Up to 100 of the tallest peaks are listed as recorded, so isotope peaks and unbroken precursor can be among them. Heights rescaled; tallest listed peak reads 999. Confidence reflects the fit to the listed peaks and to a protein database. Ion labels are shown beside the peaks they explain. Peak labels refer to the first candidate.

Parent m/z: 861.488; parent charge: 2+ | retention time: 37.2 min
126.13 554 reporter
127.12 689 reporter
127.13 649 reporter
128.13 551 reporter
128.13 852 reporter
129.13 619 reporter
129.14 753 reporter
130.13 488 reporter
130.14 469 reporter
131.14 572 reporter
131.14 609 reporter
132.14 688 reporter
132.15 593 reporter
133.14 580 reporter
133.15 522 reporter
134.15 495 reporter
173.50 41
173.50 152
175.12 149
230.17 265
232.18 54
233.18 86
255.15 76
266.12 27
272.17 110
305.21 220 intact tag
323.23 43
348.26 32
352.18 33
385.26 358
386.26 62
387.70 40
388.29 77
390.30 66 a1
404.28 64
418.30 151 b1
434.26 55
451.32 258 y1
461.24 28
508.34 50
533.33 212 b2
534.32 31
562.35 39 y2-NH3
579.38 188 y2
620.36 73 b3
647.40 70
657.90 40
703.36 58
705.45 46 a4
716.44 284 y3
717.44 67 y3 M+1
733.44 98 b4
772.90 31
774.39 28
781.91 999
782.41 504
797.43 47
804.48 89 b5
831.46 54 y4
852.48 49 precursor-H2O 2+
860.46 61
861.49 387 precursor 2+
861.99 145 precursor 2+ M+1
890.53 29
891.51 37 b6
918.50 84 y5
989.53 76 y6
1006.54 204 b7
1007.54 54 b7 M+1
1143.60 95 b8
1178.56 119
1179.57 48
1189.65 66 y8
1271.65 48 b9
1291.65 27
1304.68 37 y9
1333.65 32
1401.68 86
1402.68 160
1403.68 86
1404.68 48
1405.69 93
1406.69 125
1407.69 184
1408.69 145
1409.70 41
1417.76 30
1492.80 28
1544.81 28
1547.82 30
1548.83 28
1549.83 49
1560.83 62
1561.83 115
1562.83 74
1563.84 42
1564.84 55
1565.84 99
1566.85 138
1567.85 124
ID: (+304.21)-LDSLASDHQK(+304.21) 99%
Modified residues: a TMTpro tag on the N-terminus and a TMTpro tag on K10 | Molecular formula: C62[13C]14H126N16[15N]4O24 | Calculated monoisotopic mass: 1720.9605 Da | Intensity explained: 69% | Cleavages seen: 9 of 9 | Neutral mass: 1720.961 Da | Stretches of unproven order: none

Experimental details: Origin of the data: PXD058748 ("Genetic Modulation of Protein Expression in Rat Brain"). The origin of the sample is Rattus norvegicus. Proteolytic enzyme: trypsin. Mass spectrometer: Orbitrap Fusion. Fragmentation method: HCD.